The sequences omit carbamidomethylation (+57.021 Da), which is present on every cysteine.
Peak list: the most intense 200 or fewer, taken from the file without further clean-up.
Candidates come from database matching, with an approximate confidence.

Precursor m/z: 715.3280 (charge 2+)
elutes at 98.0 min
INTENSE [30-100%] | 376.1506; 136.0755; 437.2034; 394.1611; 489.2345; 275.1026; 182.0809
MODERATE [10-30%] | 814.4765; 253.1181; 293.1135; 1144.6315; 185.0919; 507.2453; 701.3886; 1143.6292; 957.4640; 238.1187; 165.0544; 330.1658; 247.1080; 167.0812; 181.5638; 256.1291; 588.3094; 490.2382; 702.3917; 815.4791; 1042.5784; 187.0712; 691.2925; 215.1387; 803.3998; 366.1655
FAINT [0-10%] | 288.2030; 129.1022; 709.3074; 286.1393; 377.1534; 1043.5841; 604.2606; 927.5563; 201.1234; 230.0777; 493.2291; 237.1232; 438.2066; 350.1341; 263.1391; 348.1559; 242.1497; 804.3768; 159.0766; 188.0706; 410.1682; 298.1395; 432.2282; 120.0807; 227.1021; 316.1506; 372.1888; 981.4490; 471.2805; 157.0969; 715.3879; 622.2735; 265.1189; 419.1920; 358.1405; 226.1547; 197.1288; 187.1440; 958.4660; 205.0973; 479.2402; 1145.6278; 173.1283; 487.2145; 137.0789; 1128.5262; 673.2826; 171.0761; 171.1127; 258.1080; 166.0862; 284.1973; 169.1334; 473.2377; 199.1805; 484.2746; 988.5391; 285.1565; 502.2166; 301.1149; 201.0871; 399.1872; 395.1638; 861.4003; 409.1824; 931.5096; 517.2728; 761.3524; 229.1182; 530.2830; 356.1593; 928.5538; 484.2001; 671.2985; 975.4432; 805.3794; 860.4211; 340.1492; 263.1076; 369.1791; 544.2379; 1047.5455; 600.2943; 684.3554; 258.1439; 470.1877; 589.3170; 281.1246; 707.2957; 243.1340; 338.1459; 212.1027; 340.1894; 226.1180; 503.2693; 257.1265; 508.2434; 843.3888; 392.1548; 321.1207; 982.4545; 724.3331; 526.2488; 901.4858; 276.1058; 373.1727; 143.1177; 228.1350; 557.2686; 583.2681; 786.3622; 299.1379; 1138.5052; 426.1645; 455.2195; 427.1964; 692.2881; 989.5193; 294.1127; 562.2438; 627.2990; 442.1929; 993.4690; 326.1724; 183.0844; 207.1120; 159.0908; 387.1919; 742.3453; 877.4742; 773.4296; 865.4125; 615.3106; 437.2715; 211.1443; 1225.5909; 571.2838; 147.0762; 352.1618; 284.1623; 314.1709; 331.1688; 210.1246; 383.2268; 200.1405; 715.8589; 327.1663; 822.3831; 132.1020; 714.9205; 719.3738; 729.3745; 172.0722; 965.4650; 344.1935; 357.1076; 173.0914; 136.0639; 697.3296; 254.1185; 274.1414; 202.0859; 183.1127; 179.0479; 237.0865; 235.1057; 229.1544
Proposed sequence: (+42.01)-SYTLDSLGNPSAY
Assignment confidence: 99%
Modified residues: acetylation on the N-terminus; Monoisotopic mass: 1428.6409 Da; Bond coverage: 10 of 12; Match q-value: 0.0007; Protein match: Neurofilament medium polypeptide (NEFM, P07197); Location: 2-14; Observed mass: 1428.641 Da; Order taken from the database: S1-Y2, G8-N9
Explained peaks: imm(Y) 136.08 | imm(Y) 13C 137.08 | internal LG-CO 143.12 | internal PS-CO 157.10 | internal SA 159.08 | internal PS-H2O 167.08 | internal LG 171.11 | internal GN 172.07 | internal SL-CO 173.13 | y1 182.08 | y1 13C 183.08 | internal SL-H2O 183.11 | internal PS 185.09 | internal TL-CO 187.14 | internal TL-H2O 197.13 | internal SL 201.12 | internal NP 212.10 | internal TL 215.14 | internal LD 229.12 | y2-H2O 235.11 | internal PSA-H2O 238.12 | y2 253.12 | y2 13C 254.12 | internal PSA 256.13 | internal SLG 258.14 | a2 265.12 | b2-H2O 275.10 | b2-H2O 13C 276.11 | internal NPS-H2O 281.12 | internal LGN 285.16 | b2 293.11 | internal LDS-H2O 298.14 | internal NPS 299.14 | internal LDS 316.15 | internal TLD 330.17 | internal TLD 13C 331.17 | y3 340.15 | internal GNPS 356.16 | a3 366.17 | internal SLGN 372.19 | internal DSLG 373.17 | b3-H2O 376.15 | b3-H2O 13C 377.15 | b3 394.16 | b3 13C 395.16 | y4-H2O 419.19 | y4 437.20 | y4 13C 438.21 | b4-H2O 489.23 | b4-H2O 13C 490.24 | internal YTLD 493.23 | b4 507.25 | b5-H2O 604.26 | b5 622.27 | b6-H2O 691.29 | b6 709.31 | b7-H2O 804.38 | b7-H2O 13C 805.38 | b7 822.38 | b8-H2O 861.40 | b9-H2O 975.44

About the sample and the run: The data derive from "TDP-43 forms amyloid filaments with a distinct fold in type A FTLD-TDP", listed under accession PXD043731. This sample is of Homo sapiens origin. enzyme=chymotrypsin. The peptide ions were fragmented by HCD; the mass spectrometer was Orbitrap Eclipse.